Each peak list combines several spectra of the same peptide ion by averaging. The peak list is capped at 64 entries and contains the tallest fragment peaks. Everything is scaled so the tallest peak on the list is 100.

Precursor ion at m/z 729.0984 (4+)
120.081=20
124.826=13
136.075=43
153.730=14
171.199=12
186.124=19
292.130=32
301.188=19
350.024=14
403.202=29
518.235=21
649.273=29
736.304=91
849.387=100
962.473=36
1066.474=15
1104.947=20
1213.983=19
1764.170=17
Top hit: YQAELSQMQTQISETNVILSMDNNR 90%
Modified residues: none
Molecular formula: C120H197N35O45S2
Taxon: Homo sapiens
Residues the ladder does not order: Y1-Q2, A3-V17, N23-R25
Annotation:
y3: 403.20
y4: 518.24
y5: 649.27
y6: 736.30
y7: 849.39
y8: 962.47
b2: 292.13
Imm-Y: 136.08

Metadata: Sample organism: Homo sapiens. Spectra were acquired by HCD fragmentation.